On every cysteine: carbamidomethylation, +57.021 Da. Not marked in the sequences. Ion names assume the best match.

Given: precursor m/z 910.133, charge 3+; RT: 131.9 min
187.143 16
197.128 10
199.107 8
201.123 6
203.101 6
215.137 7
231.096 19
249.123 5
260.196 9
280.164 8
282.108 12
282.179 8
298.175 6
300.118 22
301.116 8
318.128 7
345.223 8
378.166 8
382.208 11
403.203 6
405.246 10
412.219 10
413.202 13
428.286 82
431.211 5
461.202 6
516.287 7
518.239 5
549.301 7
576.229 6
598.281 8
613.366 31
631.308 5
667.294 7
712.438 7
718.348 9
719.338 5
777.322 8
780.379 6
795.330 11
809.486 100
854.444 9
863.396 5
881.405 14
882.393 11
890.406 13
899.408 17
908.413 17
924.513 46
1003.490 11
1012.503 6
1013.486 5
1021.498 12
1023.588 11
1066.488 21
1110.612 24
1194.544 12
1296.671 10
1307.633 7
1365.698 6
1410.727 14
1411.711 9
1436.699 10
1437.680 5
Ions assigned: y2 260.196, y4 428.286, y6 613.366, y7 712.438, y8 809.486, y8²⁺ 405.246, y9 924.513, y10 1023.588, y11 1110.612, y13 1296.671, y14 1410.727, y17²⁺ 854.444, b2 231.096, b3 378.166, b7 795.330, b8 908.413, b9 1021.498, b4-H2O 461.202, b7-H2O 777.322, b8-H2O 890.406, b9-H2O 1003.490, a2 203.101, internal PV 197.128, internal PT 199.107, internal TV 201.123, internal FT 249.123, internal PTV-H2O 280.164, internal PAL 282.179, internal PTV 298.175, internal NGE 301.116, internal PVGQ 382.208, internal PTVN 412.219, internal PTVNGE 598.281
What it could be:
* TEFTQGMILPTVNGESVDPVGQPALK, probability 0.99
Calculated monoisotopic mass: 2727.3789 Da
Bonds covered: 15 of 25
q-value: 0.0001
Taxon: Mus musculus
Neutral mass: 2727.377 Da
Residues the ladder does not order: T1-E2, T4-M7, P10-V12, G14-E15, G21-Q22, P23-A24, L25-K26

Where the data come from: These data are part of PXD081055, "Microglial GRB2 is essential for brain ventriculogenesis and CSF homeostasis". Sample organism: Mus musculus. Sample conditions: material: whole brain; genotype: wild type (Grb2 fl/fl control). Cleaved with trypsin. Note that the data were acquired on Q Exactive Plus with HCD fragmentation.